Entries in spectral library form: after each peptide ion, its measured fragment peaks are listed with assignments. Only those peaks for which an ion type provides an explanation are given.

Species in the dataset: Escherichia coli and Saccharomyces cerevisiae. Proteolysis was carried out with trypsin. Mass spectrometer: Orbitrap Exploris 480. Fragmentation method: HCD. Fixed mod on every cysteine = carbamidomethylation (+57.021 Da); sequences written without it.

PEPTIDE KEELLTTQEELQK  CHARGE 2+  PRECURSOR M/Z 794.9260
BEGIN PEAKS
> 129.102 (999) = y1-H2O
> 130.086 (114) = y1-NH3
> 147.113 (381) = y1
> 215.139 (86) = internal LT
> 240.134 (492) = b2-H2O
> 241.118 (72) = b2-NH3
> 243.133 (79) = internal EL
> 257.162 (115) = y2-H2O
> 258.144 (396) = b2
> 259.094 (103) = internal EE
> 275.170 (214) = y2
> 369.177 (105) = b3-H2O
> 370.163 (87) = b3-NH3
> 372.177 (112) = internal EEL
> 387.188 (138) = b3
> 388.254 (263) = y3
> 472.278 (132) = a4
> 500.271 (143) = b4
> 517.295 (189) = y4
> 585.359 (180) = a5
> 613.359 (236) = b5
> 646.339 (165) = y5
> 714.396 (175) = b6
> 757.379 (93) = y6-NH3
> 774.401 (105) = y6
> 786.415 (217) = prec-NH3²⁺
> 815.444 (132) = b7
> 875.452 (346) = y7
> 943.501 (134) = b8
> 976.494 (755) = y8
> 1072.551 (176) = b9
> 1089.581 (549) = y9
> 1201.591 (275) = b10
> 1202.644 (331) = y10
> 1313.703 (64) = y11-H2O
> 1314.694 (245) = b11
> 1331.709 (396) = y11
> 1442.750 (141) = b12
> 1460.734 (308) = y12
END PEAKS
Conf.: 0.99

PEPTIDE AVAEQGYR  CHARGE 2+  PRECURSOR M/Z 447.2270
BEGIN PEAKS
> 136.076 (28) = imm(Y)
> 143.118 (938) = a2
> 158.092 (18) = y1-NH3
> 171.113 (368) = b2
> 173.092 (70) = internal AE-CO
> 175.119 (93) = y1
> 186.087 (30) = internal QG
> 201.086 (61) = internal AE
> 242.150 (42) = b3
> 262.138 (22) = y4²⁺
> 338.181 (15) = y2
> 378.176 (20) = y3-NH3
> 395.204 (84) = y3
> 506.238 (70) = y4-NH3
> 523.263 (254) = y4
> 634.290 (26) = y5-H2O
> 635.282 (17) = y5-NH3
> 652.305 (168) = y5
> 706.321 (34) = y6-NH3
> 723.342 (999) = y6
> 822.413 (42) = y7
END PEAKS
Conf.: 0.99

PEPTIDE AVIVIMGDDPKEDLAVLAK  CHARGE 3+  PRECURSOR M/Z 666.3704
BEGIN PEAKS
> 129.103 (427) = y1-H2O
> 143.119 (978) = a2
> 147.113 (391) = y1
> 171.113 (999) = b2
> 185.165 (883) = internal VI-CO
> 213.160 (737) = internal VI
> 218.150 (532) = y2
> 245.131 (197) = internal IM
> 284.197 (851) = b3
> 383.266 (331) = b4
> 419.120 (411) = internal MGDD
> 542.326 (780) = y10²⁺
> 685.861 (332) = y13²⁺
> 751.384 (468) = y14²⁺
> 751.882 (556) = y14²⁺ M+1
> 807.920 (663) = y15²⁺
> 857.447 (261) = y16²⁺
> 858.481 (292) = y8
> 1083.637 (615) = y10
END PEAKS
Conf.: 0.99

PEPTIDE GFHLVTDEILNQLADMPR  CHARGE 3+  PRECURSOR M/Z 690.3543
BEGIN PEAKS
> 175.118 (143) = y1
> 243.109 (201) = internal NQ
> 272.172 (327) = y2
> 342.155 (324) = b3
> 403.214 (626) = y3
> 455.234 (301) = b4
> 518.239 (325) = y4
> 554.309 (290) = b5
> 589.272 (999) = y5
> 622.326 (147) = y16³⁺
> 702.355 (706) = y6
> 770.387 (246) = b7
> 830.415 (210) = y7
> 899.417 (830) = b8
> 944.460 (471) = y8
> 1012.511 (593) = b9
> 1239.649 (172) = b11
END PEAKS
Conf.: 0.99